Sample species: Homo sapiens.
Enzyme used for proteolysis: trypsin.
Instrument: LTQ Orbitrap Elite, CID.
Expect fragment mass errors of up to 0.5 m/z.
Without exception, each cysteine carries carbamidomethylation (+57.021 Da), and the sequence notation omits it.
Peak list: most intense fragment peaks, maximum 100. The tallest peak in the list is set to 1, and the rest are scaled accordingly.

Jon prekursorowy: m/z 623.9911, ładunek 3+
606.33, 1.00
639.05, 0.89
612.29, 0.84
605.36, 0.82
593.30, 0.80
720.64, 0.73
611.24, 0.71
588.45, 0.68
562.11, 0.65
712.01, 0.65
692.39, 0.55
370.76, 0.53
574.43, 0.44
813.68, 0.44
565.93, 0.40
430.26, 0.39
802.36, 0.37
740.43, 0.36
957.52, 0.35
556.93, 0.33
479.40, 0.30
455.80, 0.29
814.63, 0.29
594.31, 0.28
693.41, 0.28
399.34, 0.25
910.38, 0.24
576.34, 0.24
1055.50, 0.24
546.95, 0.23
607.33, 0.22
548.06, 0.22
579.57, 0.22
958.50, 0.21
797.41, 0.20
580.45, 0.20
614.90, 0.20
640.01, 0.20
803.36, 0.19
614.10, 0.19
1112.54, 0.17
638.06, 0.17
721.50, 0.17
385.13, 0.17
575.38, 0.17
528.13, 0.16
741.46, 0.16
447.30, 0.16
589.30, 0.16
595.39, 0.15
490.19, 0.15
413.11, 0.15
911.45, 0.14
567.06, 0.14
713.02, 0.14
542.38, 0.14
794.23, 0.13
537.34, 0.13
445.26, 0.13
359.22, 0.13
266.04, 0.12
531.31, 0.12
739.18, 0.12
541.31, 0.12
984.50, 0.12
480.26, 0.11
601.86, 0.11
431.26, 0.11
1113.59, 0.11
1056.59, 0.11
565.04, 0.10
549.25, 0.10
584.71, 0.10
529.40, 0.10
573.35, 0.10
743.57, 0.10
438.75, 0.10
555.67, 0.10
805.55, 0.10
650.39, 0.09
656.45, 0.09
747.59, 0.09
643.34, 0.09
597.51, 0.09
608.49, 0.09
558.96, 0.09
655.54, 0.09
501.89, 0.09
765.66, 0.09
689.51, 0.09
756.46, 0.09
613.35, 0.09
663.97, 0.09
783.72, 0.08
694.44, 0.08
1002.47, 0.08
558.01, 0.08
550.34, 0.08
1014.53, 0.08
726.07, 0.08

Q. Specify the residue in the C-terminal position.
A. R (arginine).

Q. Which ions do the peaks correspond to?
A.
mz,ion
359.22,y3
430.26,y4
529.40,y5
643.34,y6
740.43,y7
370.76,y7++
797.41,y8
588.45,y12++
639.05,y13++
720.64,y14++
794.23,y15++
562.11,y16+++
1002.47,b9
501.89,b9++
537.34,b10++
565.93,b11++
756.46,b15++
556.93,b11-H2O++
741.46,y7 isotope

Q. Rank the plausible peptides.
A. EGPFYTHLGAGPNVAAIR - 99%